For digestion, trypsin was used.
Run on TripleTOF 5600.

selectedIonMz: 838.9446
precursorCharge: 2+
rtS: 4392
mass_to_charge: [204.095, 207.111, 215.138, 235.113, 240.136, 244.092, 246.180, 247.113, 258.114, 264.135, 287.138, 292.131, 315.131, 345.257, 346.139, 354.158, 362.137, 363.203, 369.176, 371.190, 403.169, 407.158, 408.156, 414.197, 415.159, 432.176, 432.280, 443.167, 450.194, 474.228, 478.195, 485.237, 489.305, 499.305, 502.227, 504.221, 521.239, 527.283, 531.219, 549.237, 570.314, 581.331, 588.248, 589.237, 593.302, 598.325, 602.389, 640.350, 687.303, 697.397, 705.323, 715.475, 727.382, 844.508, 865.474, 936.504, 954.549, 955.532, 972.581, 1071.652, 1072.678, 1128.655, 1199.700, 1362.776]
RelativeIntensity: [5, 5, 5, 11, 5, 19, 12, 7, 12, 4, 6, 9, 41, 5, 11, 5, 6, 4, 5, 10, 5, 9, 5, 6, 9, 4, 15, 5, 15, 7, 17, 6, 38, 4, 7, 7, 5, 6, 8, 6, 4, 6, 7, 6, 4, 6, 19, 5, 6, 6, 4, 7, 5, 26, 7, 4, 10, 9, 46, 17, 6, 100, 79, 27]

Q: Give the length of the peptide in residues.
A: It has 16 residues.

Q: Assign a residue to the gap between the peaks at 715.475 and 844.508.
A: The residue mass of glutamate (E) is 129.043, which matches the gap of 129.033.

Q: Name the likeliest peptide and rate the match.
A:
#1 ADQYAGVQELLGSVVK - confident, 99%

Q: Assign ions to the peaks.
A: 244.092 int(DQ) | 246.180 y2 | 264.135 int(QY-CO) | 287.138 a3 | 292.131 int(QY) | 315.131 b3 | 407.158 int(DQY) | 414.197 int(GVQE) | 432.280 y4 | 478.195 b4 | 489.305 y5 | 521.239 a5 | 531.219 b5-H2O | 549.237 b5 | 588.248 b6-H2O | 589.237 b6-NH3 | 602.389 y6 | 687.303 b7-H2O | 705.323 b7 | 715.475 y7 | 844.508 y8 | 954.549 y9-H2O | 955.532 y9-NH3 | 972.581 y9 | 1071.652 y10 | 1128.655 y11 | 1199.700 y12 | 1362.776 y13

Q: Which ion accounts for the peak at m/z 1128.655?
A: m/z 1128.655 corresponds to y11, i.e. the last 11 residues (GVQELLGSVVK), charge 1+.